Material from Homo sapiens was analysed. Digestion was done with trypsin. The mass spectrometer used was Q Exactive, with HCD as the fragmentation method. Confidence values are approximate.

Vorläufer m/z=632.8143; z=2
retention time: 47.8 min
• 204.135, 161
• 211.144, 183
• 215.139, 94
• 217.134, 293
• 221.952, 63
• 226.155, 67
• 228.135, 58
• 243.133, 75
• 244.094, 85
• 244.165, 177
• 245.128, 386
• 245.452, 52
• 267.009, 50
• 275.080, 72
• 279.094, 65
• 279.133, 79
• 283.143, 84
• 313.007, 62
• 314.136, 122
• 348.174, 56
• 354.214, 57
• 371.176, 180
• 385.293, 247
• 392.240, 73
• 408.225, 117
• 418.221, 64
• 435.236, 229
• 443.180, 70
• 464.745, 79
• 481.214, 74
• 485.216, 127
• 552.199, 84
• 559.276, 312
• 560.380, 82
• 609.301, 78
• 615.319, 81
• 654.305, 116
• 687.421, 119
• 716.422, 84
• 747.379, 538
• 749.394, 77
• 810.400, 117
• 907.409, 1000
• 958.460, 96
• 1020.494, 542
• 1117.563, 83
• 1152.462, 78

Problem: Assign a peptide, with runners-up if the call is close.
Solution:
1) FPIC(cam)NPTPYR (99%)

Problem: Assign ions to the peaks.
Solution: 211.144 -> PI internal | 217.134 -> a(2) | 245.128 -> b(2) | 275.080 -> C(cam)N internal | 371.176 -> PIC(cam) internal | 435.236 -> y(3) | 485.216 -> PIC(cam)N internal | 559.276 -> y(9)++ | 615.319 -> y(5)-H2O | 747.379 -> y(6) | 907.409 -> y(7) | 1020.494 -> y(8)

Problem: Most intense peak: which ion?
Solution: The peak at m/z 907.409 comes from y(7), that is, the last 7 residues (CNPTPYR), charge 1+.

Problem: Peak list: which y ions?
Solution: y3, y6, y7, y8 and y9.

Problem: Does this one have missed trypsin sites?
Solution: None present.

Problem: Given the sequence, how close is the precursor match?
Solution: The calculated m/z is 632.8108, so the error is +5.5 ppm.